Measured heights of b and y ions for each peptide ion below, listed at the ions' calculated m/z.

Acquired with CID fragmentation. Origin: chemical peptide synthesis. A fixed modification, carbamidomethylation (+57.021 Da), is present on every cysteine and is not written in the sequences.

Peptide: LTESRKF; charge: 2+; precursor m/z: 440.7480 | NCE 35
166.086: 12 [y(1)]
215.139: 24 [b(2)]
269.161: 3 [y(4)++]
294.181: 9 [y(2)]
333.682: 26 [y(5)++]
344.182: 6 [b(3)]
358.208: 21 [b(6)++]
384.206: 97 [y(6)++]
431.214: 50 [b(4)]
450.282: 6 [y(3)]
537.314: 32 [y(4)]
587.315: 9 [b(5)]
666.357: 100 [y(5)]
715.410: 21 [b(6)]
767.405: 26 [y(6)]

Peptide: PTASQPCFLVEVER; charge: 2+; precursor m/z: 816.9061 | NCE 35
270.145: 1 [b(3)]
357.177: 2 [b(4)]
403.230: 3 [y(3)]
485.235: 11 [b(5)]
532.273: 8 [y(4)]
574.792: 3 [y(9)++]
631.341: 6 [y(5)]
717.856: 2 [y(12)++]
742.319: 2 [b(7)]
744.425: 5 [y(6)]
768.380: 1 [y(13)++]
891.493: 3 [y(7)]
1002.471: 2 [b(9)]
1051.524: 4 [y(8)]
1101.540: 3 [b(10)]
1148.577: 100 [y(9)]
1230.582: 2 [b(11)]
1276.635: 6 [y(10)]
1363.667: 6 [y(11)]
1434.705: 4 [y(12)]
1458.693: 2 [b(13)]

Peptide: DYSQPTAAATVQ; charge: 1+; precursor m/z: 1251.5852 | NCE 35
692.289: 5 [b(6)]
758.404: 16 [y(8)]
763.326: 10 [b(7)]
834.363: 16 [b(8)]
886.463: 3 [y(9)]
905.400: 27 [b(9)]
973.495: 3 [y(10)]
1006.448: 24 [b(10)]
1105.516: 100 [b(11)]
1136.558: 2 [y(11)]

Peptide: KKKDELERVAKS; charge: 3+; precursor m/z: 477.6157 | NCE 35
234.145: 2 [y(2)]
250.663: 1 [b(4)++]
257.197: 4 [b(2)]
280.679: 3 [y(5)++]
371.727: 3 [b(6)++]
385.292: 6 [b(3)]
401.743: 10 [y(7)++]
404.250: 2 [y(4)]
436.248: 1 [b(7)++]
466.264: 56 [y(8)++]
500.319: 8 [b(4)]
514.298: 3 [b(8)++]
523.777: 10 [y(9)++]
560.352: 3 [y(5)]
563.833: 4 [b(9)++]
587.825: 35 [y(10)++]
599.351: 31 [b(10)++]
629.362: 6 [b(5)]
651.872: 100 [y(11)++]
663.399: 66 [b(11)++]
689.394: 2 [y(6)]
871.488: 1 [b(7)]
1046.548: 2 [y(9)]

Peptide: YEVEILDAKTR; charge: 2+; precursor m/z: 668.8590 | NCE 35
276.167: 8 [y(2)]
293.113: 52 [b(2)]
295.666: 1 [y(5)++]
352.208: 2 [y(6)++]
392.182: 17 [b(3)]
404.262: 11 [y(3)]
408.751: 11 [y(7)++]
473.272: 9 [y(8)++]
475.299: 56 [y(4)]
521.224: 24 [b(4)]
522.806: 100 [y(9)++]
531.279: 1 [b(9)++]
587.327: 10 [y(10)++]
590.326: 70 [y(5)]
634.308: 18 [b(5)]
703.410: 94 [y(6)]
747.392: 8 [b(6)]
816.494: 61 [y(7)]
862.419: 11 [b(7)]
933.456: 4 [b(8)]
945.536: 56 [y(8)]
1044.605: 36 [y(9)]
1061.551: 2 [b(9)]
1162.599: 4 [b(10)]
1173.647: 2 [y(10)]

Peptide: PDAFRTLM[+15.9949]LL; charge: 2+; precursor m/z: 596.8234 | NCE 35
213.087: 8 [b(2)]
245.186: 10 [y(2)]
284.124: 6 [b(3)]
392.221: 8 [y(3)]
401.216: 3 [b(7)++]
431.193: 3 [b(4)]
474.734: 100 [b(8)++]
490.784: 2 [y(8)++]
505.305: 1 [y(4)]
531.276: 82 [b(9)++]
587.294: 11 [b(5)]
688.341: 3 [b(6)]
762.454: 8 [y(6)]
801.425: 19 [b(7)]
909.523: 7 [y(7)]
948.461: 27 [b(8)]
980.560: 14 [y(8)]
1061.545: 4 [b(9)]
1095.587: 4 [y(9)]

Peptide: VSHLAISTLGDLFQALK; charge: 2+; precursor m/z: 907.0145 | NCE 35
324.167: 8 [b(3)]
331.234: 6 [y(3)]
437.251: 8 [b(4)]
459.293: 8 [y(4)]
461.771: 4 [b(9)++]
490.282: 8 [b(10)++]
508.288: 22 [b(5)]
547.796: 4 [b(11)++]
553.316: 4 [y(10)++]
604.338: 4 [b(12)++]
606.361: 14 [y(5)]
621.372: 35 [b(6)]
653.374: 4 [y(12)++]
708.404: 16 [b(7)]
719.445: 16 [y(6)]
741.901: 10 [b(14)++]
745.435: 8 [y(14)++]
777.420: 6 [b(15)++]
809.452: 14 [b(8)]
813.964: 45 [y(15)++]
833.962: 14 [b(16)++]
834.472: 24 [y(7)]
857.480: 8 [y(16)++]
891.493: 100 [y(8)]
922.536: 29 [b(9)]
979.557: 14 [b(10)]
1004.578: 25 [y(9)]
1094.584: 10 [b(11)]
1105.625: 25 [y(10)]
1192.657: 73 [y(11)]
1207.668: 16 [b(12)]
1305.741: 29 [y(12)]
1354.737: 18 [b(13)]
1376.778: 33 [y(13)]
1482.795: 8 [b(14)]
1489.862: 8 [y(14)]
1553.832: 8 [b(15)]
1666.916: 8 [b(16)]

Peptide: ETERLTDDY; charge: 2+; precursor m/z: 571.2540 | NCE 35
182.081: 69 [y(1)]
231.098: 29 [b(2)]
297.108: 100 [y(2)]
365.690: 2 [b(6)++]
412.135: 80 [y(3)]
480.717: 31 [b(8)++]
506.733: 4 [y(8)++]
513.183: 76 [y(4)]
516.241: 13 [b(4)]
626.267: 27 [y(5)]
629.325: 33 [b(5)]
730.373: 58 [b(6)]
782.368: 20 [y(6)]
845.400: 40 [b(7)]
911.411: 20 [y(7)]
960.427: 56 [b(8)]

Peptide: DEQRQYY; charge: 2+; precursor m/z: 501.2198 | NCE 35
182.081: 51 [y(1)]
245.077: 12 [b(2)]
329.151: 2 [b(5)++]
345.145: 30 [y(2)]
373.135: 4 [b(3)]
379.185: 5 [y(5)++]
410.683: 63 [b(6)++]
443.706: 4 [y(6)++]
473.203: 7 [y(3)]
529.237: 7 [b(4)]
629.304: 13 [y(4)]
657.295: 32 [b(5)]
757.363: 25 [y(5)]
820.358: 100 [b(6)]
886.405: 2 [y(6)]

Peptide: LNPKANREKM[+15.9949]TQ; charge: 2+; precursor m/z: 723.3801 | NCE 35
524.319: 2 [b(5)]
561.290: 3 [y(9)++]
599.822: 3 [b(10)++]
609.817: 100 [y(10)++]
650.346: 7 [b(11)++]
666.838: 7 [y(11)++]
794.463: 2 [b(7)]
808.398: 3 [y(6)]
922.441: 10 [y(7)]
923.506: 7 [b(8)]
993.478: 12 [y(8)]
1051.601: 9 [b(9)]
1198.636: 3 [b(10)]
1218.626: 3 [y(10)]

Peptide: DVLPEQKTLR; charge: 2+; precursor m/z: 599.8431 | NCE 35
215.103: 11 [b(2)]
328.187: 4 [b(3)]
389.251: 4 [y(3)]
436.253: 100 [y(7)++]
492.795: 53 [y(8)++]
517.346: 4 [y(4)]
542.330: 12 [y(9)++]
645.404: 10 [y(5)]
774.447: 4 [y(6)]
871.500: 74 [y(7)]
984.584: 5 [y(8)]
1024.567: 1 [b(9)]

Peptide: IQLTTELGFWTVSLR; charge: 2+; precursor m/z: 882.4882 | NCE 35
288.203: 7 [y(2)]
355.234: 7 [b(3)]
375.235: 26 [y(3)]
454.753: 4 [y(7)++]
456.282: 7 [b(4)]
474.303: 15 [y(4)]
483.264: 4 [y(8)++]
539.806: 7 [y(9)++]
557.329: 4 [b(5)]
575.351: 37 [y(5)]
604.327: 7 [y(10)++]
654.851: 19 [y(11)++]
686.372: 19 [b(6)]
705.375: 7 [y(12)++]
761.430: 59 [y(6)]
761.917: 26 [y(13)++]
799.456: 44 [b(7)]
825.946: 26 [y(14)++]
856.477: 56 [b(8)]
908.499: 44 [y(7)]
965.520: 100 [y(8)]
1003.546: 26 [b(9)]
1078.604: 48 [y(9)]
1189.625: 15 [b(10)]
1207.647: 22 [y(10)]
1290.673: 7 [b(11)]
1308.695: 19 [y(11)]
1389.741: 22 [b(12)]
1409.742: 19 [y(12)]
1476.773: 7 [b(13)]
1522.826: 33 [y(13)]
1589.857: 7 [b(14)]

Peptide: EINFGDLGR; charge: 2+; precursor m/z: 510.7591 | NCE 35
175.119: 2 [y(1)]
232.140: 8 [y(2)]
243.134: 38 [b(2)]
345.224: 25 [y(3)]
357.177: 16 [b(3)]
389.696: 9 [y(7)++]
446.238: 1 [y(8)++]
460.251: 8 [y(4)]
504.245: 11 [b(4)]
517.273: 29 [y(5)]
561.267: 2 [b(5)]
664.341: 26 [y(6)]
676.294: 6 [b(6)]
778.384: 100 [y(7)]
789.378: 2 [b(7)]